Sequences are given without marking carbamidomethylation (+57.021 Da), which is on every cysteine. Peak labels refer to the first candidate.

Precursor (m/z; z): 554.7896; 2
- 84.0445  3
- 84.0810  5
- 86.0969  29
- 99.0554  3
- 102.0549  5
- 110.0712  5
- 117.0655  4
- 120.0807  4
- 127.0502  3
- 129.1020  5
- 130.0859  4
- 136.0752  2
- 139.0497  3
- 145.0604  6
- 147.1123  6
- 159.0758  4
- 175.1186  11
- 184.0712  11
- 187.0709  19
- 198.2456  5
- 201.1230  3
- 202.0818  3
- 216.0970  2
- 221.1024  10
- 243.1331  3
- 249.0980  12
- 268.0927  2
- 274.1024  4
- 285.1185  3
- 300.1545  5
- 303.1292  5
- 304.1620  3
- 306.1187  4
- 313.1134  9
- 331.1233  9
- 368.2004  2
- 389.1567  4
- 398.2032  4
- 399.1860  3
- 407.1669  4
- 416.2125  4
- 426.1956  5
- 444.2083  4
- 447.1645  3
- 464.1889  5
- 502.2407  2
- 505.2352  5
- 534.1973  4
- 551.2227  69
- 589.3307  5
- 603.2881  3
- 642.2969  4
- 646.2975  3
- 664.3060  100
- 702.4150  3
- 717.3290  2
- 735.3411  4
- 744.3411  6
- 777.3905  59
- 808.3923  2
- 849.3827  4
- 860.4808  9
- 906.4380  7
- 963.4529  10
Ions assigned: 147.1123 y(1) +K, 589.3307 y(5), 702.4150 y(6) +L, 860.4808 y(8) +GT, 249.0980 b(2) +[Gln->pyro-Glu]-QH, 306.1187 b(3) +G, 407.1669 b(4) +T, 735.3411 b(7) +LTN, 849.3827 b(8) +N, 129.1020 y(1)-H2O, 130.0859 y(1)-NH3, 389.1567 b(4)-H2O, 502.2407 b(5)-H2O, 603.2881 b(6)-H2O, 717.3290 b(7)-H2O, 84.0445 a(1), 221.1024 a(2), 84.0810 K-NH3 immonium, 86.0969 L/I immonium, 110.0712 H immonium
Potential peptides:
1. [Gln->pyro-Glu]-QHGTLTNNIK: 99%
Mods: cyclisation to pyroglutamate on the N-terminus
Chemical formula: C47H77N15O16
Theoretical neutral mass: 1107.5673 Da
Explained intensity: 22%
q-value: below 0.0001
Observed mass: 1107.565 Da
Probably mixed in: GSGEIISCER, 2+, precursor 554.26. Ions: 145.0604 b(2), 175.1186 y(1), 202.0818 b(3), 304.1620 y(2), 331.1233 b(4), 444.2083 b(5), 464.1889 y(3), 551.2227 y(4), 664.3060 y(5), 777.3905 y(6), 906.4380 y(7), 963.4529 y(8)

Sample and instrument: The sample was obtained from Schistosoma mansoni. Recorded for this sample: material: esophageal fragment of adult worm; time: adult, 45 days after mouse infection. Protease: trypsin. Instrument for these spectra: Q Exactive HF.